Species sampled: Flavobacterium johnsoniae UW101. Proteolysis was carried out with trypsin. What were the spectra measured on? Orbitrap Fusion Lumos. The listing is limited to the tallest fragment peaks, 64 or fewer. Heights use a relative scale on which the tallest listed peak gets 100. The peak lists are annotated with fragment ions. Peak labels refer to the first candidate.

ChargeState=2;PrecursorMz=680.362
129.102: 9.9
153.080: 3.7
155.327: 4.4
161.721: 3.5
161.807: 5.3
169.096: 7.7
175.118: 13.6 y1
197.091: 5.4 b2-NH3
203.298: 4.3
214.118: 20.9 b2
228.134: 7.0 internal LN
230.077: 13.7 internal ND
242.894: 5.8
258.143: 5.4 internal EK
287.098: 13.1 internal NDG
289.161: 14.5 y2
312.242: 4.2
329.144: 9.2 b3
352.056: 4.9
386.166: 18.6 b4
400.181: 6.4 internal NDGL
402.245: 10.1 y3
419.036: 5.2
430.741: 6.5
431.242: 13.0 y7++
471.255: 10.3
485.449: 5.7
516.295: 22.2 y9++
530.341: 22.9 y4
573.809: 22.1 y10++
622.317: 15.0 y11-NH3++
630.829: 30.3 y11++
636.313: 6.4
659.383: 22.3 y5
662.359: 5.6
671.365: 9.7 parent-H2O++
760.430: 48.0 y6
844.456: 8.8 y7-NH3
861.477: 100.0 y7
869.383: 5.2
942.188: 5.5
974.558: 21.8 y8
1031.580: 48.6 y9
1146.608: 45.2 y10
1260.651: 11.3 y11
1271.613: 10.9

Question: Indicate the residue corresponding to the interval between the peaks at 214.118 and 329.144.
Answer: gap=115.026; residue=aspartate (D); residue mass=115.027

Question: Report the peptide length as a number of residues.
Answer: Length: 12 residues.

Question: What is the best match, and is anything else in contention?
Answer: VNDGLTTEKLNR
Confidence in the match: 0.99
Other candidates: nothing close

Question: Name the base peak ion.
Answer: m/z 861.477 represents y7, namely the last 7 residues (TTEKLNR), charge 1+.

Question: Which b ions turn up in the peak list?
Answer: b2, b3 and b4.

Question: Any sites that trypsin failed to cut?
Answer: Missed after K9; count 1.